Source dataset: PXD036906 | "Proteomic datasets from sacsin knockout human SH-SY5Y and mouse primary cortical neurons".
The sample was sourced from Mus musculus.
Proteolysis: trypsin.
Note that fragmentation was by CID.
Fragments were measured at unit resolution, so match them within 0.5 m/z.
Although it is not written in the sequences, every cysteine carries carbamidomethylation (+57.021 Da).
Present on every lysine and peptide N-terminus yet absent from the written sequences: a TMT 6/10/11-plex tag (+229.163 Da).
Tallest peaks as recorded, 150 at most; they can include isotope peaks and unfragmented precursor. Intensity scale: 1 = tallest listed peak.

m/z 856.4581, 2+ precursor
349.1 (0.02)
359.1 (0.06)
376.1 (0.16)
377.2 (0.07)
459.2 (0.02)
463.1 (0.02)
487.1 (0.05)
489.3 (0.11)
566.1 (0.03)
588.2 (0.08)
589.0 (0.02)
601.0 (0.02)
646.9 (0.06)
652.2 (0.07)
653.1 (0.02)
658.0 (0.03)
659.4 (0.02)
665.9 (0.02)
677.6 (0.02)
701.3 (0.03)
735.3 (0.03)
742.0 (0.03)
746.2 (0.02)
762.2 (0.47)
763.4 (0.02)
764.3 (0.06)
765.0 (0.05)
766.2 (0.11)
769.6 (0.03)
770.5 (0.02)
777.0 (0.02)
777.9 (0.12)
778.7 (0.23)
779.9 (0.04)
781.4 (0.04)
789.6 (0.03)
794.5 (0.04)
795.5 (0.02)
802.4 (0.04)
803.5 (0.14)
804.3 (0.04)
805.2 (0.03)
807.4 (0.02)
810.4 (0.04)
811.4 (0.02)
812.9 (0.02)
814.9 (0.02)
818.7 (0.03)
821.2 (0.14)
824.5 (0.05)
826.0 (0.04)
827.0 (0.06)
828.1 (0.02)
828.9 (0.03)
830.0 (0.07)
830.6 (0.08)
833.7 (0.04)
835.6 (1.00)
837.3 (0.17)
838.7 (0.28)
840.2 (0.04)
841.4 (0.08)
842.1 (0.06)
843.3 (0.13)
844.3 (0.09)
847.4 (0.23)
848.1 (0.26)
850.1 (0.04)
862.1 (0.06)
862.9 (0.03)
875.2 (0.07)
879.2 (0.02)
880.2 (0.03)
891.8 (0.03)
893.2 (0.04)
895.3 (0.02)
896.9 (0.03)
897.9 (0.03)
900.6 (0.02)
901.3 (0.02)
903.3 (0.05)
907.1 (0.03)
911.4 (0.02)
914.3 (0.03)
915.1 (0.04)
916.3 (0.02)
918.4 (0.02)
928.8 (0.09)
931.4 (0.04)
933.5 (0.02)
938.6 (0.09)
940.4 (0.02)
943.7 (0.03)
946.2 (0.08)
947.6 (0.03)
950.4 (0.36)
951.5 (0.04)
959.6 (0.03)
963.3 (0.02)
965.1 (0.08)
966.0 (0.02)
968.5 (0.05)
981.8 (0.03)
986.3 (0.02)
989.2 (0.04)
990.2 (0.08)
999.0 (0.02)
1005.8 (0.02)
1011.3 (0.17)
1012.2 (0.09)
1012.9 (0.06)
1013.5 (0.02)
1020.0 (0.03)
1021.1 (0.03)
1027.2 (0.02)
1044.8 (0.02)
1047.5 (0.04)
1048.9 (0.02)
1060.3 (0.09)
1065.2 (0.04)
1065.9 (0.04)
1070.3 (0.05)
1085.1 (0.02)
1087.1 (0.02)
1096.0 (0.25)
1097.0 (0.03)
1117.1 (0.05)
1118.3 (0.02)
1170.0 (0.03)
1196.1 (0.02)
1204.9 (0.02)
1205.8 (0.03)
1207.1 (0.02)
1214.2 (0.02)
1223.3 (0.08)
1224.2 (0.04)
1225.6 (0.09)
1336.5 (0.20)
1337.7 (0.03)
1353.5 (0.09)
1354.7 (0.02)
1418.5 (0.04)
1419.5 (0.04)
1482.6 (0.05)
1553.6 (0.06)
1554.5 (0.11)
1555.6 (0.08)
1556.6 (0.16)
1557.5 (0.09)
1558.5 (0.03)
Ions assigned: 376.1 -> y1, 487.1 -> b2, 489.3 -> y2, 652.2 -> y3, 653.1 -> y3 13C, 762.2 -> b4, 763.4 -> b4 13C, 766.2 -> y4, 837.3 -> y5, 847.4 -> prec-H2O²⁺, 848.1 -> prec-NH3²⁺, 875.2 -> b5, 946.2 -> b6, 950.4 -> y6, 951.5 -> y6 13C, 1047.5 -> y7-H2O, 1060.3 -> b7, 1223.3 -> b8, 1224.2 -> b8 13C, 1225.6 -> y8, 1336.5 -> b9, 1353.5 -> y9, 1354.7 -> y9 13C
Plausible peptides:
#1 EQCDLANYLK, 99%
Modifications: only the fixed ones
Monoisotopic mass: 1710.9017 Da
Matched intensity: 29%
Backbone bonds with an ion: 8 of 9
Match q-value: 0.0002
Protein match: RB1-inducible coiled-coil protein 1 (Rb1cc1, Q9ESK9)
Organism: Mus musculus
Precursor neutral mass: 1710.902 Da
Order not shown by the fragments: C3-D4